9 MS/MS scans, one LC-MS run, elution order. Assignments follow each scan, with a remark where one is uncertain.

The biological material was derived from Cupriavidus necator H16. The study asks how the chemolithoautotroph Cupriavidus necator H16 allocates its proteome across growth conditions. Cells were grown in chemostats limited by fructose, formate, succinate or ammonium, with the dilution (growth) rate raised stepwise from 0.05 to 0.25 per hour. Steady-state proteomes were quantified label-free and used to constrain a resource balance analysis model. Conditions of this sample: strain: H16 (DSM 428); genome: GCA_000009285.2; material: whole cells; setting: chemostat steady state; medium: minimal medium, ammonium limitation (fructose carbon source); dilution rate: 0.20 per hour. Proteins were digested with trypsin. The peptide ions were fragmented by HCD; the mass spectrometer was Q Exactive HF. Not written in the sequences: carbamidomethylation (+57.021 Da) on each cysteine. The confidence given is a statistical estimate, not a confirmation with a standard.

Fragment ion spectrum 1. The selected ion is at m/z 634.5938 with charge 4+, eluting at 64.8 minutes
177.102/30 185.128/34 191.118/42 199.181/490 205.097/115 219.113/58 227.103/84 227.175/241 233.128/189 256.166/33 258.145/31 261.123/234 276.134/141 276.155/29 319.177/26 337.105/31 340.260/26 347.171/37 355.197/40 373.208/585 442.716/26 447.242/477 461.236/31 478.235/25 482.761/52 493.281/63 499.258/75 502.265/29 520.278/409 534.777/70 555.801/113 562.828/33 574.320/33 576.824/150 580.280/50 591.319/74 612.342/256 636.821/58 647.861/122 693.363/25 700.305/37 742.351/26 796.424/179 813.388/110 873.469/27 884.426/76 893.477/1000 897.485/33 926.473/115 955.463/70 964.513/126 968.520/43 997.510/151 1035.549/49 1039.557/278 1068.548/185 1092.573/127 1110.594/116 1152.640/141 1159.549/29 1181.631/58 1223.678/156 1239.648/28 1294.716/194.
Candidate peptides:
* LILSGFHEAALAAFGAAPYIFPEK via the M+2 peak: high, 99%
Modified residues: none
Share of listed intensity explained: 78%
Protein match: Ferredoxin--NADP reductase 2 (H16_A2592, Q0K8J6)
Peak assignments:
177.102/30(int. GF-CO) 185.128/34(int. AL) 191.118/42(int. AF-CO) 199.181/490(a2) 205.097/115(int. GF) 219.113/58(int. AF) 227.103/84(int. PE) 227.175/241(b2) 233.128/189(int. PY-CO) 256.166/33(int. AAL) 258.145/31(y2-H2O) 261.123/234(int. PY) 276.134/141(int. AFG) 276.155/29(y2) 319.177/26(n/a) 337.105/31(n/a) 340.260/26(b3) 347.171/37(int. AAFG) 355.197/40(y3-H2O) 373.208/585(y3) 442.716/26(n/a) 447.242/477(y7 2+) 461.236/31(n/a) 478.235/25(n/a) 482.761/52(y8 2+) 493.281/63(n/a) 499.258/75(n/a) 502.265/29(y4-H2O) 520.278/409(y4) 534.777/70(n/a) 555.801/113(n/a) 562.828/33(n/a) 574.320/33(n/a) 576.824/150(b11 2+) 580.280/50(n/a) 591.319/74(n/a) 612.342/256(b12 2+) 636.821/58(n/a) 647.861/122(b13 2+) 693.363/25(n/a) 700.305/37(n/a) 742.351/26(n/a) 796.424/179(y6) 813.388/110(n/a) 873.469/27(n/a) 884.426/76(n/a) 893.477/1000(y7) 897.485/33(b8) 926.473/115(n/a) 955.463/70(n/a) 964.513/126(y8) 968.520/43(b9) 997.510/151(n/a) 1035.549/49(y9) 1039.557/278(b10) 1068.548/185(n/a) 1092.573/127(y10) 1110.594/116(n/a) 1152.640/141(b11) 1159.549/29(n/a) 1181.631/58(n/a) 1223.678/156(b12) 1239.648/28(y11) 1294.716/194(b13).

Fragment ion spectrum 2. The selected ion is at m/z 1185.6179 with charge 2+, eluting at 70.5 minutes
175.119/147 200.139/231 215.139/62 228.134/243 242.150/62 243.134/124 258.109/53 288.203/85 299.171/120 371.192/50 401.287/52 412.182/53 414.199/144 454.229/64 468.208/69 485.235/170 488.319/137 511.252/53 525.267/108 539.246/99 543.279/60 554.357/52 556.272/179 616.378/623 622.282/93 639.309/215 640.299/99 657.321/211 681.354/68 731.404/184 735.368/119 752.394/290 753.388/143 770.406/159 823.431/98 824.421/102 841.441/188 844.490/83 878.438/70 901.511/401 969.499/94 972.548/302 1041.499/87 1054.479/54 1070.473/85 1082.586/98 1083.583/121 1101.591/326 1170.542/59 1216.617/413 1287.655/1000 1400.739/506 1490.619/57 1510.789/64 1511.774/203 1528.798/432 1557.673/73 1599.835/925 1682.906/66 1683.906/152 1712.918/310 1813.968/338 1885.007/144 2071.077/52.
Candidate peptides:
* NIADAATLAQIADEAGLDGASLLR via the M+1 peak: high, 99%
Modified residues: none
Share of listed intensity explained: 86%
Protein match: 2-hydroxychromene-2-carboxylate isomerase (H16_A3134, Q0K712)
Peak assignments:
175.119/147(y1) 200.139/231(a2) 215.139/62(int. TL) 228.134/243(b2) 242.150/62(int. QI) 243.134/124(n/a) 258.109/53(int. ADA) 288.203/85(y2) 299.171/120(b3) 371.192/50(int. IADA) 401.287/52(y3) 412.182/53(n/a) 414.199/144(b4) 454.229/64(n/a) 468.208/69(b5-NH3) 485.235/170(b5) 488.319/137(y4) 511.252/53(n/a) 525.267/108(n/a) 539.246/99(b6-NH3) 543.279/60(n/a) 554.357/52(n/a) 556.272/179(b6) 616.378/623(y6) 622.282/93(n/a) 639.309/215(b7-H2O) 640.299/99(b7-NH3) 657.321/211(b7) 681.354/68(n/a) 731.404/184(y7) 735.368/119(n/a) 752.394/290(b8-H2O) 753.388/143(n/a) 770.406/159(b8) 823.431/98(b9-H2O) 824.421/102(b9-NH3) 841.441/188(b9) 844.490/83(y8) 878.438/70(n/a) 901.511/401(y9) 969.499/94(b10) 972.548/302(y10) 1041.499/87(n/a) 1054.479/54(n/a) 1070.473/85(n/a) 1082.586/98(b11) 1083.583/121(y11-H2O) 1101.591/326(y11) 1170.542/59(n/a) 1216.617/413(y12) 1287.655/1000(y13) 1400.739/506(y14) 1490.619/57(n/a) 1510.789/64(y15-H2O) 1511.774/203(y15-NH3) 1528.798/432(y15) 1557.673/73(n/a) 1599.835/925(y16) 1682.906/66(n/a) 1683.906/152(n/a) 1712.918/310(y17) 1813.968/338(y18) 1885.007/144(y19) 2071.077/52(y21).

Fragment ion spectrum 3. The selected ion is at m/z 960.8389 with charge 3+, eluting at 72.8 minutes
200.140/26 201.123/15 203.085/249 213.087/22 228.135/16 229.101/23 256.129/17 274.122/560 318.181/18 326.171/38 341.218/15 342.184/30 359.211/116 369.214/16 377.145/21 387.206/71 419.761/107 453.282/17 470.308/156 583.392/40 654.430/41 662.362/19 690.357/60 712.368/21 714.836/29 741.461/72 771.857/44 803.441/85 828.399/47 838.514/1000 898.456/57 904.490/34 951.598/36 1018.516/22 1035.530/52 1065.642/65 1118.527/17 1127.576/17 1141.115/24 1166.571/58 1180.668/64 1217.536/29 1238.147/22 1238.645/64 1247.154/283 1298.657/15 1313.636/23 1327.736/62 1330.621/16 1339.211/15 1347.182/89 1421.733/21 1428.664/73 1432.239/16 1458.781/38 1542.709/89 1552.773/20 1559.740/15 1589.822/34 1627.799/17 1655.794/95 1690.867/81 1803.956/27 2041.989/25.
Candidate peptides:
* AMAIPDLLGGHITMMFDNLPSALPVVR via the M+1 peak: high, 99%
Modified residues: none
Share of listed intensity explained: 76%
Protein match: Probable extra-cytoplasmic solute receptor (H16_B1973, Q0JZR9)
Peak assignments:
200.140/26(int. NL-CO) 201.123/15(n/a) 203.085/249(b2) 213.087/22(int. PD) 228.135/16(int. NL) 229.101/23(n/a) 256.129/17(int. PSA) 274.122/560(b3) 318.181/18(n/a) 326.171/38(int. IPD) 341.218/15(int. LLGG) 342.184/30(n/a) 359.211/116(a4) 369.214/16(int. LPSA) 377.145/21(int. FDN) 387.206/71(b4) 419.761/107(y8 2+) 453.282/17(y4-NH3) 470.308/156(y4) 583.392/40(y5) 654.430/41(y6) 662.362/19(n/a) 690.357/60(n/a) 712.368/21(b7) 714.836/29(n/a) 741.461/72(y7) 771.857/44(n/a) 803.441/85(n/a) 828.399/47(n/a) 838.514/1000(y8) 898.456/57(n/a) 904.490/34(n/a) 951.598/36(y9) 1018.516/22(n/a) 1035.530/52(n/a) 1065.642/65(y10) 1118.527/17(n/a) 1127.576/17(n/a) 1141.115/24(y21 2+) 1166.571/58(n/a) 1180.668/64(y11) 1217.536/29(n/a) 1238.147/22(y23-H2O 2+) 1238.645/64(y23-NH3 2+) 1247.154/283(y23 2+) 1298.657/15(n/a) 1313.636/23(n/a) 1327.736/62(y12) 1330.621/16(n/a) 1339.211/15(y25 2+) 1347.182/89(n/a) 1421.733/21(b14) 1428.664/73(n/a) 1432.239/16(n/a) 1458.781/38(y13) 1542.709/89(n/a) 1552.773/20(b15) 1559.740/15(n/a) 1589.822/34(y14) 1627.799/17(n/a) 1655.794/95(n/a) 1690.867/81(y15) 1803.956/27(y16) 2041.989/25(b19).

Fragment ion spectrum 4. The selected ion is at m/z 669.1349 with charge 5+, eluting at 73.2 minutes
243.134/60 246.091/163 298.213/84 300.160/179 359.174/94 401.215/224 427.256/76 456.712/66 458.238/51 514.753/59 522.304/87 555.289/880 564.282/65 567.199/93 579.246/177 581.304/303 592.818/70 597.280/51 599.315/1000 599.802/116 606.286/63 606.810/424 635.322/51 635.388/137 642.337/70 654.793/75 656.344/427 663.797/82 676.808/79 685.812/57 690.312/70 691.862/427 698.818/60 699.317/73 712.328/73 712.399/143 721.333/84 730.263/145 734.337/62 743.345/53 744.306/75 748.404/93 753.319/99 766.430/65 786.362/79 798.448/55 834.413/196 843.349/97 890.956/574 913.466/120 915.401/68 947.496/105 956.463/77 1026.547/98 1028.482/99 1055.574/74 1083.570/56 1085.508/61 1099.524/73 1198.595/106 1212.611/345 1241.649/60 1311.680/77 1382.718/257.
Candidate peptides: no peptide assigned

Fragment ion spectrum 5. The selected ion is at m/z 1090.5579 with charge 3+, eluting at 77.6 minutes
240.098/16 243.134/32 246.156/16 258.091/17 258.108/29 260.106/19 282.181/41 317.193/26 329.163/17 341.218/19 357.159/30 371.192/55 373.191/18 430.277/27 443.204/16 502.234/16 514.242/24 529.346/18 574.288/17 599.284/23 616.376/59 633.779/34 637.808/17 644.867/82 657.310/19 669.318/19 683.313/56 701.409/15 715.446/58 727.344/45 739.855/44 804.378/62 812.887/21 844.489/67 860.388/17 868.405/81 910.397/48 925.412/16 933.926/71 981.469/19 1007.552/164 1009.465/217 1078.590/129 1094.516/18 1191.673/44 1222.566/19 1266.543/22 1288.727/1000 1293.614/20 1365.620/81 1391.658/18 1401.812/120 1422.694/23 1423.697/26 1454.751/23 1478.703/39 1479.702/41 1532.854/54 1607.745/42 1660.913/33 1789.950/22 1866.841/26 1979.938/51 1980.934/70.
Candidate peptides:
* AAWNAMQHVPCVLEQMLPLAYEVSVLAAR via the M+2 peak: high, 99%
Modified residues: only the fixed ones
Share of listed intensity explained: 93%
Protein match: N5-carboxyaminoimidazole ribonucleotide synthase (purK, Q0KE51)
Peak assignments:
240.098/16(int. EQ-H2O) 243.134/32(int. LE) 246.156/16(y2) 258.091/17(int. PC) 258.108/29(int. EQ) 260.106/19(int. MQ) 282.181/41(int. PLA) 317.193/26(y3) 329.163/17(b3) 341.218/19(n/a) 357.159/30(int. VPC) 371.192/55(int. LEQ) 373.191/18(int. CVL) 430.277/27(y4) 443.204/16(b4) 502.234/16(int. CVLE) 514.242/24(b5) 529.346/18(y5) 574.288/17(int. PLAYE) 599.284/23(int. PCVLE) 616.376/59(y6) 633.779/34(b11 2+) 637.808/17(n/a) 644.867/82(y12 2+) 657.310/19(n/a) 669.318/19(n/a) 683.313/56(b12 2+) 701.409/15(y13 2+) 715.446/58(y7) 727.344/45(int. PCVLEQ) 739.855/44(b13 2+) 804.378/62(b14 2+) 812.887/21(n/a) 844.489/67(y8) 860.388/17(n/a) 868.405/81(b15 2+) 910.397/48(b8) 925.412/16(b16-NH3 2+) 933.926/71(b16 2+) 981.469/19(b17-H2O 2+) 1007.552/164(y9) 1009.465/217(b9) 1078.590/129(y10) 1094.516/18(n/a) 1191.673/44(y11) 1222.566/19(n/a) 1266.543/22(b11) 1288.727/1000(y12) 1293.614/20(n/a) 1365.620/81(b12) 1391.658/18(n/a) 1401.812/120(y13) 1422.694/23(n/a) 1423.697/26(n/a) 1454.751/23(n/a) 1478.703/39(b13) 1479.702/41(b13 isotope) 1532.854/54(y14) 1607.745/42(b14) 1660.913/33(y15) 1789.950/22(y16) 1866.841/26(b16) 1979.938/51(b17) 1980.934/70(b17 isotope).

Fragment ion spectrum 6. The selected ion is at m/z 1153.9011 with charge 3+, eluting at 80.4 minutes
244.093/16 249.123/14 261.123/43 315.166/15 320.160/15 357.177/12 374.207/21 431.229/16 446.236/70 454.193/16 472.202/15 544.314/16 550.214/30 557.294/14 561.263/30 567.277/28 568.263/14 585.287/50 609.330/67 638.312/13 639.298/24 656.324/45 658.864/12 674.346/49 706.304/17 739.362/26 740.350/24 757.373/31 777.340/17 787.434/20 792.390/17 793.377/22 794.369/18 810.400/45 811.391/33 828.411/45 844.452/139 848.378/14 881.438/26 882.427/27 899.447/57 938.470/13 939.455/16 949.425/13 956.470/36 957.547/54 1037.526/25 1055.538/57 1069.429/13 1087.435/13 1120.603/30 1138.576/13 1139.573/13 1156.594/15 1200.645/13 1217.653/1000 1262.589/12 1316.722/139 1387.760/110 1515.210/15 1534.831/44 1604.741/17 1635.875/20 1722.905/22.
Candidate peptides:
* EVENLATAAGVTFDADMSTFAVPYLGIIDAAER via the M+2 peak: high, 99%
Modified residues: none
Share of listed intensity explained: 90%
Protein match: Universal stress protein (H16_A2220, Q0K9K4)
Peak assignments:
244.093/16(int. EN) 249.123/14(int. TF) 261.123/43(int. PY) 315.166/15(int. ATAA) 320.160/15(int. TFA) 357.177/12(int. ENL) 374.207/21(int. PYL) 431.229/16(int. AVPY) 446.236/70(y4) 454.193/16(b4-H2O) 472.202/15(b4) 544.314/16(int. PYLGI) 550.214/30(n/a) 557.294/14(a5) 561.263/30(y5) 567.277/28(b5-H2O) 568.263/14(b5-NH3) 585.287/50(b5) 609.330/67(y11 2+) 638.312/13(b6-H2O) 639.298/24(b6-NH3) 656.324/45(b6) 658.864/12(y12 2+) 674.346/49(y6) 706.304/17(n/a) 739.362/26(b7-H2O) 740.350/24(b7-NH3) 757.373/31(b7) 777.340/17(n/a) 787.434/20(y7) 792.390/17(n/a) 793.377/22(n/a) 794.369/18(n/a) 810.400/45(b8-H2O) 811.391/33(b8-NH3) 828.411/45(b8) 844.452/139(y8) 848.378/14(n/a) 881.438/26(b9-H2O) 882.427/27(b9-NH3) 899.447/57(b9) 938.470/13(n/a) 939.455/16(n/a) 949.425/13(n/a) 956.470/36(b10) 957.547/54(n/a) 1037.526/25(b11-H2O) 1055.538/57(b11) 1069.429/13(n/a) 1087.435/13(n/a) 1120.603/30(y10) 1138.576/13(b12-H2O) 1139.573/13(b12-H2O isotope) 1156.594/15(b12) 1200.645/13(n/a) 1217.653/1000(y11) 1262.589/12(n/a) 1316.722/139(y12) 1387.760/110(y13) 1515.210/15(n/a) 1534.831/44(y14) 1604.741/17(b16) 1635.875/20(y15) 1722.905/22(y16).

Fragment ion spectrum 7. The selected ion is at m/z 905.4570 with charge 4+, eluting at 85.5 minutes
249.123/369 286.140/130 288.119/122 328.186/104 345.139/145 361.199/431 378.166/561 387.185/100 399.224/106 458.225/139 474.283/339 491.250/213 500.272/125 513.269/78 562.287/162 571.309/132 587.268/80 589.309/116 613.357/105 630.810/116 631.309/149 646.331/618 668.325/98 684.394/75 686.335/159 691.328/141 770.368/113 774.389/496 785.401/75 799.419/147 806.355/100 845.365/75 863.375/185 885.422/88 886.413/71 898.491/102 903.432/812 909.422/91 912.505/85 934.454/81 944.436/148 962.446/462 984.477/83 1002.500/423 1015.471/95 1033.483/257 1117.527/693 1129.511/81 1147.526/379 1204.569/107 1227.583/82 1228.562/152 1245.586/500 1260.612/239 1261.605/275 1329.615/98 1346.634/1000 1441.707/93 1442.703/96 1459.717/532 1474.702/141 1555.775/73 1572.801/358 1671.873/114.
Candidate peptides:
* TFEIAEDGVANIVDLATGEVLLTQDVEQGDIWR via the M+2 peak: high, 99%
Modified residues: none
Share of listed intensity explained: 86%
Protein match: Isocitrate dehydrogenase [NADP] (icd2, Q0JZW1)
Peak assignments:
249.123/369(b2) 286.140/130(int. GEV) 288.119/122(int. TGE) 328.186/104(int. IVD) 345.139/145(int. TQD) 361.199/431(y2) 378.166/561(b3) 387.185/100(int. TGEV) 399.224/106(int. VDLA) 458.225/139(int. LTQD) 474.283/339(y3) 491.250/213(b4) 500.272/125(n/a) 513.269/78(n/a) 562.287/162(b5) 571.309/132(n/a) 587.268/80(n/a) 589.309/116(y4) 613.357/105(n/a) 630.810/116(n/a) 631.309/149(n/a) 646.331/618(y5) 668.325/98(n/a) 684.394/75(n/a) 686.335/159(n/a) 691.328/141(b6) 770.368/113(n/a) 774.389/496(y6) 785.401/75(n/a) 799.419/147(n/a) 806.355/100(b7) 845.365/75(b8-H2O) 863.375/185(b8) 885.422/88(y7-H2O) 886.413/71(y7-NH3) 898.491/102(n/a) 903.432/812(y7) 909.422/91(n/a) 912.505/85(n/a) 934.454/81(a9) 944.436/148(b9-H2O) 962.446/462(b9) 984.477/83(n/a) 1002.500/423(y8) 1015.471/95(b10-H2O) 1033.483/257(b10) 1117.527/693(y9) 1129.511/81(b11-H2O) 1147.526/379(b11) 1204.569/107(n/a) 1227.583/82(y10-H2O) 1228.562/152(y10-NH3) 1245.586/500(y10) 1260.612/239(b12) 1261.605/275(b12 isotope) 1329.615/98(y11-NH3) 1346.634/1000(y11) 1441.707/93(y12-H2O) 1442.703/96(y12-NH3) 1459.717/532(y12) 1474.702/141(b14) 1555.775/73(y13-NH3) 1572.801/358(y13) 1671.873/114(y14).

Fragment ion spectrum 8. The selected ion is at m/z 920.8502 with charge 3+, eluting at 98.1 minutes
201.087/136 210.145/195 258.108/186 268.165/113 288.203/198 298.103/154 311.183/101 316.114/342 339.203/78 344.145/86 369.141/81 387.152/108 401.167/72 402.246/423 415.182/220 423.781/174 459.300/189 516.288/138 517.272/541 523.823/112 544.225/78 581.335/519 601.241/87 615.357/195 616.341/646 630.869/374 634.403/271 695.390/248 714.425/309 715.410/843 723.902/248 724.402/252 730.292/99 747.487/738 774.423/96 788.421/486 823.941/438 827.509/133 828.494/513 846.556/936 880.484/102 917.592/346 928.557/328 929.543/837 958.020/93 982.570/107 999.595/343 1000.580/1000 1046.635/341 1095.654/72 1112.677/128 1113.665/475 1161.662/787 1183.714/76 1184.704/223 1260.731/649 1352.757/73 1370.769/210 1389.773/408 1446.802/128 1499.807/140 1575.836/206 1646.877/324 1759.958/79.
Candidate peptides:
* LEPYLLATAARNPHVADVLVEIAQR via the M+1 peak: low, 45%
* none of these: low, 55%
Peak assignments:
201.087/136(n/a) 210.145/195(n/a) 258.108/186(n/a) 268.165/113(n/a) 288.203/198(n/a) 298.103/154(n/a) 311.183/101(n/a) 316.114/342(n/a) 339.203/78(n/a) 344.145/86(n/a) 369.141/81(n/a) 387.152/108(n/a) 401.167/72(n/a) 402.246/423(n/a) 415.182/220(n/a) 423.781/174(n/a) 459.300/189(n/a) 516.288/138(n/a) 517.272/541(n/a) 523.823/112(n/a) 544.225/78(n/a) 581.335/519(n/a) 601.241/87(n/a) 615.357/195(n/a) 616.341/646(b5) 630.869/374(n/a) 634.403/271(n/a) 695.390/248(n/a) 714.425/309(n/a) 715.410/843(y6) 723.902/248(y13 2+) 724.402/252(y13 2+ isotope) 730.292/99(n/a) 747.487/738(n/a) 774.423/96(b14 2+) 788.421/486(n/a) 823.941/438(b15 2+) 827.509/133(n/a) 828.494/513(y7) 846.556/936(n/a) 880.484/102(n/a) 917.592/346(n/a) 928.557/328(n/a) 929.543/837(n/a) 958.020/93(b18-NH3 2+) 982.570/107(n/a) 999.595/343(n/a) 1000.580/1000(n/a) 1046.635/341(n/a) 1095.654/72(n/a) 1112.677/128(n/a) 1113.665/475(n/a) 1161.662/787(n/a) 1183.714/76(n/a) 1184.704/223(n/a) 1260.731/649(n/a) 1352.757/73(n/a) 1370.769/210(n/a) 1389.773/408(n/a) 1446.802/128(y13) 1499.807/140(n/a) 1575.836/206(n/a) 1646.877/324(b15) 1759.958/79(n/a).

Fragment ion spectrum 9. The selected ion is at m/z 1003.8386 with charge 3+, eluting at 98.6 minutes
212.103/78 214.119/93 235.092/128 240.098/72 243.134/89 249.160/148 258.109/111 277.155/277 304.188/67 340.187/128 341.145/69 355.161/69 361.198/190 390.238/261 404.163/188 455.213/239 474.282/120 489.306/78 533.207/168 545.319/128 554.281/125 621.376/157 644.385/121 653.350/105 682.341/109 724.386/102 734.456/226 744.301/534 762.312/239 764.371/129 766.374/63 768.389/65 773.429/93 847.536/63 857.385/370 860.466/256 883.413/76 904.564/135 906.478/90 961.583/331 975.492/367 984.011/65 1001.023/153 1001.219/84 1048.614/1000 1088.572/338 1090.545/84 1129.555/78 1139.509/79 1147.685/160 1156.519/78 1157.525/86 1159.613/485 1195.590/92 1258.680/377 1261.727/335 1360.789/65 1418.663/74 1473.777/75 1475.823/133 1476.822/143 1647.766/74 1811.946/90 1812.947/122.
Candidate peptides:
* CFLEQTLYAAPLEDVVALDSEVALWR via the M+1 peak: medium, 80%
* CFLEQ(deam)TLYAAPLEDVVALDSEVALWR: very low, 10%
Deamidation and a 13C precursor both add about 1 Da.
Protein match: HupV protein (hoxC, Q79IP6)
Peak assignments under the best match:
212.103/78(n/a) 214.119/93(n/a) 235.092/128(n/a) 240.098/72(n/a) 243.134/89(n/a) 249.160/148(n/a) 258.109/111(n/a) 277.155/277(n/a) 304.188/67(n/a) 340.187/128(int. PLE) 341.145/69(n/a) 355.161/69(n/a) 361.198/190(y2) 390.238/261(n/a) 404.163/188(n/a) 455.213/239(int. PLED) 474.282/120(y3) 489.306/78(n/a) 533.207/168(n/a) 545.319/128(y4) 554.281/125(int. PLEDV) 621.376/157(n/a) 644.385/121(y5) 653.350/105(int. PLEDVV) 682.341/109(n/a) 724.386/102(n/a) 734.456/226(n/a) 744.301/534(n/a) 762.312/239(b6-NH3) 764.371/129(n/a) 766.374/63(n/a) 768.389/65(n/a) 773.429/93(y6) 847.536/63(n/a) 857.385/370(n/a) 860.466/256(y7) 883.413/76(n/a) 904.564/135(n/a) 906.478/90(y16 2+) 961.583/331(n/a) 975.492/367(y8) 984.011/65(n/a) 1001.023/153(n/a) 1001.219/84(n/a) 1048.614/1000(n/a) 1088.572/338(y9) 1090.545/84(n/a) 1129.555/78(n/a) 1139.509/79(n/a) 1147.685/160(n/a) 1156.519/78(n/a) 1157.525/86(n/a) 1159.613/485(y10) 1195.590/92(n/a) 1258.680/377(y11) 1261.727/335(n/a) 1360.789/65(n/a) 1418.663/74(n/a) 1473.777/75(n/a) 1475.823/133(n/a) 1476.822/143(n/a) 1647.766/74(n/a) 1811.946/90(y16) 1812.947/122(y16 isotope).